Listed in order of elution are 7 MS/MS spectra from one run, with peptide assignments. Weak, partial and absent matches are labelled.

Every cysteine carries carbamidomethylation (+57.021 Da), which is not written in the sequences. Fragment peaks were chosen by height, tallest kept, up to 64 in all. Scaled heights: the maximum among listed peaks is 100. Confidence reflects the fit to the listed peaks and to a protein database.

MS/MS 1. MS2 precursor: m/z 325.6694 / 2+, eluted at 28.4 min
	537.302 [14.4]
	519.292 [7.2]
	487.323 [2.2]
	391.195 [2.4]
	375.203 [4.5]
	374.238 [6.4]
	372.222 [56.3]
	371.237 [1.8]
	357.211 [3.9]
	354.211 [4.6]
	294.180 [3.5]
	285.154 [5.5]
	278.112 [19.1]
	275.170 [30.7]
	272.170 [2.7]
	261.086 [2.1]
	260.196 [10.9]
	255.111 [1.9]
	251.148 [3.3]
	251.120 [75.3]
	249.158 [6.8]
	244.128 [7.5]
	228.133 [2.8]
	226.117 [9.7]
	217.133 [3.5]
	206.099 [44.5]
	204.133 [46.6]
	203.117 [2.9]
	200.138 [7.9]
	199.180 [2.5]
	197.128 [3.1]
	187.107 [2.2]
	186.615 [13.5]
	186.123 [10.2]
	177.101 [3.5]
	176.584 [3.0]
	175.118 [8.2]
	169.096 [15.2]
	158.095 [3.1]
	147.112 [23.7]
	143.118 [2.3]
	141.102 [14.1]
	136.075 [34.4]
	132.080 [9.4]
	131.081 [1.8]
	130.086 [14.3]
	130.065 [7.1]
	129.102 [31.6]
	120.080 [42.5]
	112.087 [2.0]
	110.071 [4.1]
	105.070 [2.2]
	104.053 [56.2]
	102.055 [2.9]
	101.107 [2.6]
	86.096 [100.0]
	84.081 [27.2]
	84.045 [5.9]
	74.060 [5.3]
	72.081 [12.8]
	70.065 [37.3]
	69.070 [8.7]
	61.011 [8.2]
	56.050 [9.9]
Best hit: none found

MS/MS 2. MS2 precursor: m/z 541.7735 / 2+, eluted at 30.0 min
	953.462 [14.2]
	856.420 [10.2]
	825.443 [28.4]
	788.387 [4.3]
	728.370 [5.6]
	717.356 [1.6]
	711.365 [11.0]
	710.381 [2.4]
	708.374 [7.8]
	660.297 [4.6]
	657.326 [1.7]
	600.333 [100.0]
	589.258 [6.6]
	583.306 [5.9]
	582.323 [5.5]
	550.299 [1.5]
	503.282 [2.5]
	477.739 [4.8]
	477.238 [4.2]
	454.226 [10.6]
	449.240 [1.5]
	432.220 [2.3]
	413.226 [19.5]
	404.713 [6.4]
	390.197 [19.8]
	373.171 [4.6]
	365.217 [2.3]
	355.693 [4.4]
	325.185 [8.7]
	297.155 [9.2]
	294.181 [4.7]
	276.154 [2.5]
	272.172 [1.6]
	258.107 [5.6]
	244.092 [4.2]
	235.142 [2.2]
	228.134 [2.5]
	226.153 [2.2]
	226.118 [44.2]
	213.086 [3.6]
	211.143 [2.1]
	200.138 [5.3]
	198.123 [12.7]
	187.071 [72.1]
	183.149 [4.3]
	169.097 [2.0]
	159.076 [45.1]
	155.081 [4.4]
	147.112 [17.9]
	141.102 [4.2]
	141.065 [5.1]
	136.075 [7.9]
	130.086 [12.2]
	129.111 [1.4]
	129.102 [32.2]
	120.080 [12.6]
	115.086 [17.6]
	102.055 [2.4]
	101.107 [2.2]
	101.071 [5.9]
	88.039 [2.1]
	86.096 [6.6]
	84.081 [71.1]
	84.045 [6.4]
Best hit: unidentified

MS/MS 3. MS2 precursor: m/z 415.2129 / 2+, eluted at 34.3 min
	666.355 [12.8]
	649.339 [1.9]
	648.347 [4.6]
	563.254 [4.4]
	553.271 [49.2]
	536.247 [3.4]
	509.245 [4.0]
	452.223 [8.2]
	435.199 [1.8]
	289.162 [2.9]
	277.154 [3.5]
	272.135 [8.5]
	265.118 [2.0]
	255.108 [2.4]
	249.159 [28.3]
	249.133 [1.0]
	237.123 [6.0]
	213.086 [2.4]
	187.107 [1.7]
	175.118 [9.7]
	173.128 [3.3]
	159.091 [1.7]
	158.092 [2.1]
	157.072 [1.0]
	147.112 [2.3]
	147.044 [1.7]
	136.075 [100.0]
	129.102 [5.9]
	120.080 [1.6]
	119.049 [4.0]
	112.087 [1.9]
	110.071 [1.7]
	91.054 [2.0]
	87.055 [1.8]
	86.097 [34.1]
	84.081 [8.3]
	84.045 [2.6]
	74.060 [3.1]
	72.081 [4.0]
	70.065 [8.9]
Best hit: unassigned

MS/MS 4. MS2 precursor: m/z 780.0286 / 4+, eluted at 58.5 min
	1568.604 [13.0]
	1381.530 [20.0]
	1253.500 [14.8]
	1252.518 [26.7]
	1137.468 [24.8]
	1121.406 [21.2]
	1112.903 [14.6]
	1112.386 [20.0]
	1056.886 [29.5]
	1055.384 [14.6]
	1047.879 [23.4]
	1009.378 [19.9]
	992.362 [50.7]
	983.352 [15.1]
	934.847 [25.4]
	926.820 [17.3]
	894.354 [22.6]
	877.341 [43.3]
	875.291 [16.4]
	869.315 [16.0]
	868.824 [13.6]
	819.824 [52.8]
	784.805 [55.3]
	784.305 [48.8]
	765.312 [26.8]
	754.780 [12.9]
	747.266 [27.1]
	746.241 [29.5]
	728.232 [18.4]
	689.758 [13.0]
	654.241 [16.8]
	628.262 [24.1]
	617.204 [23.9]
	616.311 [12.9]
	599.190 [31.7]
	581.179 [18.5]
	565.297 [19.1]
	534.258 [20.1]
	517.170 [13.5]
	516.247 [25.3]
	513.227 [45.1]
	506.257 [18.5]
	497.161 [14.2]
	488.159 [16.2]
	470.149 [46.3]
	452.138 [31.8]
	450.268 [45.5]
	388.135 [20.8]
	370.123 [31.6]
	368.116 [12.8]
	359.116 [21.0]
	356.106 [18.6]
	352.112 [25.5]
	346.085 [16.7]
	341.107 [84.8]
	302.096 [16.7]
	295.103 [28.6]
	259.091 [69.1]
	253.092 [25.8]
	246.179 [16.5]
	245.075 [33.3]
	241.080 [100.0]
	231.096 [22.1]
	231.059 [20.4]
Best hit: unassigned

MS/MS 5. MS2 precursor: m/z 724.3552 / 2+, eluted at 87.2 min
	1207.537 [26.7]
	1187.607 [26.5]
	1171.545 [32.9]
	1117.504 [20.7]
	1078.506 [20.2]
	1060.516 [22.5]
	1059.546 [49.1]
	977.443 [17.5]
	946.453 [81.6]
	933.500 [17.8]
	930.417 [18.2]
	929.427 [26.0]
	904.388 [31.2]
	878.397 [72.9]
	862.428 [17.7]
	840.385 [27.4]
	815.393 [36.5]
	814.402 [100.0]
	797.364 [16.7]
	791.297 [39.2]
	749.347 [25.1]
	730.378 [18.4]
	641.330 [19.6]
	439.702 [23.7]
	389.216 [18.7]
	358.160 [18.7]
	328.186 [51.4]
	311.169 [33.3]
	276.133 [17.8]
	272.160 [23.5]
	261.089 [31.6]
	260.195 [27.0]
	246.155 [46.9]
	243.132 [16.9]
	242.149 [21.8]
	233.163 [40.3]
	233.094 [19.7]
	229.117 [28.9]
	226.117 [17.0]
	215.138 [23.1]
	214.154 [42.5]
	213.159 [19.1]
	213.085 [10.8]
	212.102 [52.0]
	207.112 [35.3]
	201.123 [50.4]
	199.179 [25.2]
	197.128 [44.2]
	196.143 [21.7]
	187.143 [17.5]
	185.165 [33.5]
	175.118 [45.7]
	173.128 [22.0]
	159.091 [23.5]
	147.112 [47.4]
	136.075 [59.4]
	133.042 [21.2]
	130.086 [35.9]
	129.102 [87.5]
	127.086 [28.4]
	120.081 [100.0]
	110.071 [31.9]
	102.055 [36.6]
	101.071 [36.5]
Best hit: NEVKDDINEIMK (40%); or LETIQNDMQDLK (25%)
More than one sequence is compatible with the scan.
Annotated peaks for the leading candidate:
147.11 y1
862.43 y7
977.44 y8
814.40 b7
129.10 y1-H2O
130.09 y1-NH3
730.38 y6-NH3
1187.61 y10-NH3
797.36 b7-NH3
102.06 immonium E

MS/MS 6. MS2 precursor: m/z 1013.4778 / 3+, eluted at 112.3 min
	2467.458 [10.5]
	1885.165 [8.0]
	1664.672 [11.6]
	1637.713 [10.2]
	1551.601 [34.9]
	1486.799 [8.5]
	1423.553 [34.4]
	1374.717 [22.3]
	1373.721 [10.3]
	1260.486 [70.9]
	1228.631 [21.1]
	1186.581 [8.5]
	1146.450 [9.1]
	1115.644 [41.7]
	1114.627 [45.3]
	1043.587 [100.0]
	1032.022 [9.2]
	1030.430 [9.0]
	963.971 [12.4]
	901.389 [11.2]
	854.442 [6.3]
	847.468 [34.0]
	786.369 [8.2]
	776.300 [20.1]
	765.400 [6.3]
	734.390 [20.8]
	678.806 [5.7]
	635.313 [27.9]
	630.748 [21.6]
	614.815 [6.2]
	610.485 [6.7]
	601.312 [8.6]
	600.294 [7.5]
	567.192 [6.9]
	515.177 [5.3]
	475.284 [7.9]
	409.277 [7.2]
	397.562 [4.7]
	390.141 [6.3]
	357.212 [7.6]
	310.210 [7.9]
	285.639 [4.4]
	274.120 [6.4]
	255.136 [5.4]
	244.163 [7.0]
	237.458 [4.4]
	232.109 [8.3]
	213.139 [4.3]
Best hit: unknown

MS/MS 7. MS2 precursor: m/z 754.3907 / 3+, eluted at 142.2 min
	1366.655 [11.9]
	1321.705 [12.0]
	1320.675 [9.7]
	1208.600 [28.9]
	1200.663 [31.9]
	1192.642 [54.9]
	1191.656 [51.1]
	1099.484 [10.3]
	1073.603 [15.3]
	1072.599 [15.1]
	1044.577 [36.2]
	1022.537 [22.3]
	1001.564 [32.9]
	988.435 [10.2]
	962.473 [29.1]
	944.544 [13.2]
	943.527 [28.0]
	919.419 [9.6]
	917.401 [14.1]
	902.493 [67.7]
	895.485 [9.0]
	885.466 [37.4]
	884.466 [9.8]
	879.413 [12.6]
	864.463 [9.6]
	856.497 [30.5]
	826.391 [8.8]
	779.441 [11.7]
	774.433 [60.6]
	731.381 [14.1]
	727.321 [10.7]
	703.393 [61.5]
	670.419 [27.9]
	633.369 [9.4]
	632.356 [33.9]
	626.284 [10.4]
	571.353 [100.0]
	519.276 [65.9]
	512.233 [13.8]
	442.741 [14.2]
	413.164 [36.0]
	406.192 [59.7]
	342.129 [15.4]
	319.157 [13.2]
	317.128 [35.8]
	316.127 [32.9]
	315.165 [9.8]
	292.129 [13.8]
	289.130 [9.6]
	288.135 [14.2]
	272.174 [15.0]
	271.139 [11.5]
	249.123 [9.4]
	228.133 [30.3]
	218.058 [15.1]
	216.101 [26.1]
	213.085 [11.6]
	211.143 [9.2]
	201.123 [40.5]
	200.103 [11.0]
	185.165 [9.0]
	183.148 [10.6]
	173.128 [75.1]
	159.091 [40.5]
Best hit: not identified

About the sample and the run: organism=Mytilus edulis. Sample conditions: material: digestive gland mitochondria; extract: phosphoprotein enrichment; treatment: normoxic control. The protease used was trypsin. Measurements were performed with Q Exactive as the instrument.